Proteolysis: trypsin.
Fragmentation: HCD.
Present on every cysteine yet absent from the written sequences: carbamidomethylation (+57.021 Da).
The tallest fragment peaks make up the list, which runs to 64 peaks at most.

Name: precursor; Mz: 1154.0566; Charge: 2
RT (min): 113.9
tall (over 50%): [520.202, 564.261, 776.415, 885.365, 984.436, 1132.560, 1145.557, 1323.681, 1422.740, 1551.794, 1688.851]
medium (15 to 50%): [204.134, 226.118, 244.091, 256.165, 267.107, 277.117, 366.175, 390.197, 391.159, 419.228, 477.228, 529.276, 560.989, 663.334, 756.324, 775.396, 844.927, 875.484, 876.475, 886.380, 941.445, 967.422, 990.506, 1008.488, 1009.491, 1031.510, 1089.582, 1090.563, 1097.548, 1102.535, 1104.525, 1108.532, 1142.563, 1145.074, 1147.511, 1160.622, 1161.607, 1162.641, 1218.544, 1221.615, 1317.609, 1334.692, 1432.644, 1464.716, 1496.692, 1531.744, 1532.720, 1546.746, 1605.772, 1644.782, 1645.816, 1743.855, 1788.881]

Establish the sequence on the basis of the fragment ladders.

Precursor (2+) at m/z 1154.0566: neutral mass 2306.099 Da.

y series read C-terminus first; origin at water plus a proton (19.018):
y2 204.134: +185.116 = a gap that fits G + K (order open)
y? 390.197: +186.063 = a gap that fits W, or A + D, or E + G (order open)
y? 477.228: +87.031 = S
y? 564.261: +87.033 = S
y? 663.334: +99.073 = V
y? 776.415: +113.081 = L/I
y? 875.484: +99.069 = V
y? 990.506: +115.022 = D
y? 1089.582: +99.076 = V
y? 1160.622: +71.040 = A
y? 1323.681: +163.059 = Y
y? 1422.740: +99.059 = V
y? 1551.794: +129.054 = E
y? 1688.851: +137.057 = H
Interval from the last y ion to the full peptide (MH+): 618.25 = a stretch of undetermined residues

Take a proton (1.007) as the start and read the b series from the N-terminus:
b2 244.091: +243.084 = a gap that fits D + Q, or E + N, or G + W (order open)
b3 391.159: +147.068 = F
b4 520.202: +129.043 = E
b6 756.324: +236.122 = a gap that fits H + V (order open)
b7 885.365: +129.041 = E
b8 984.436: +99.071 = V
b9 1147.511: +163.075 = Y
b10 1218.544: +71.033 = A
b11 1317.609: +99.065 = V
b12 1432.644: +115.035 = D
b14 1644.782: +212.138 = a gap that fits L/I + V (order open)
b15 1743.855: +99.073 = V

Given the precursor mass, the b ion at 520.202 and the y ion at 1688.851 break bonds that are 99.06 apart: V

These steps get as far as [243.084]FEVHEVYAVDVLVSS[186.063][185.116], leaving the gaps open. L is written for L/I.

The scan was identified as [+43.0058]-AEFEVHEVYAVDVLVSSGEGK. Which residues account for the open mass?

243.084 Da is [+43.0058]-AE, whose residues add up to 243.086.
186.063 Da is GE, whose residues add up to 186.064.
185.116 Da is GK, whose residues add up to 185.116.
Its calculated mass is 2306.107 Da, and the precursor gives 2306.099.

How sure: 99%
Ion assignments: y2 at 204.13, y4 at 390.20, y5 at 477.23, y6 at 564.26, y7 at 663.33, y8 at 776.42, y9 at 875.48, y10 at 990.51, y11 at 1089.58, y12 at 1160.62, y13 at 1323.68, y14 at 1422.74, y15 at 1551.79, y16 at 1688.85, y16^2 at 844.93, b2 at 244.09, b3 at 391.16, b4 at 520.20, b6 at 756.32, b7 at 885.37, b8 at 984.44, b9 at 1147.51, b10 at 1218.54, b11 at 1317.61, b12 at 1432.64, b14 at 1644.78, b15 at 1743.86, precursor-H2O^2 at 1145.07, precursor-NH3^2 at 1145.56, HE internal at 267.11, EF internal at 277.12, EVH internal at 366.18